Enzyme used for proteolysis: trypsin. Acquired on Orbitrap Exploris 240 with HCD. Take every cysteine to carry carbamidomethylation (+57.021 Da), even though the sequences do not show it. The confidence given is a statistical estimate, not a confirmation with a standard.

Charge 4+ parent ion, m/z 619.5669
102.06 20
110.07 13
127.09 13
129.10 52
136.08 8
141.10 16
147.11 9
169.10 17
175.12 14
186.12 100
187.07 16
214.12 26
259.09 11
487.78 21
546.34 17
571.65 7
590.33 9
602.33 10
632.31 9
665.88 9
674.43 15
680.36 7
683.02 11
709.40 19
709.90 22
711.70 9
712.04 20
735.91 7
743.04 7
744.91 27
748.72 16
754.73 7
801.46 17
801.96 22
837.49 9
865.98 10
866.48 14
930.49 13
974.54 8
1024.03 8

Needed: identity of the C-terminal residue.
Arginine (R)

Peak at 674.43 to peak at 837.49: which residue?
A gap of 163.06 fits tyrosine (Y), residue mass 163.06.

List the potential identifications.
NVESGEEELASKLDHYKAKATR
Posterior probability: 0.99

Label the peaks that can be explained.
| m/z | ion |
|---|---|
| 186.12 | a2 |
| 744.91 | y13²⁺ |
| 214.12 | b2 |
| 801.96 | y14²⁺ isotope |
| 709.90 | y12²⁺ isotope |
| 487.78 | y8²⁺ |
| 712.04 | y19³⁺ isotope |
| 102.06 | immonium E |
| 709.40 | y12²⁺ |
| 546.34 | y5 |
| 801.46 | y14²⁺ |
| 187.07 | internal GE |
| 674.43 | y6 |
| 175.12 | y1 |
| 866.48 | y15²⁺ isotope |
| 110.07 | immonium H |
| 930.49 | y16²⁺ |
| 259.09 | internal EE |
| 865.98 | y15²⁺ |
| 711.70 | y19³⁺ |
| 665.88 | y11²⁺ |
| 837.49 | y7 |
| 136.08 | immonium Y |
| 974.54 | y8 |
| 754.73 | y20³⁺ |
| 735.91 | y13-H2O²⁺ |

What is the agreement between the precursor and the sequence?
Calc. m/z 619.5673, error -0.7 ppm.

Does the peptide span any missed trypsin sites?
3, on the C-terminal side of K12, K17 and K19.

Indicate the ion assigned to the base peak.
The peak at m/z 186.12 is a2: the first 2 residues (NV), charge 1+, minus CO.

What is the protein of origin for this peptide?
Serine/threonine-protein phosphatase PGAM5, mitochondrial (PGAM5, Q96HS1), residues 77 to 98.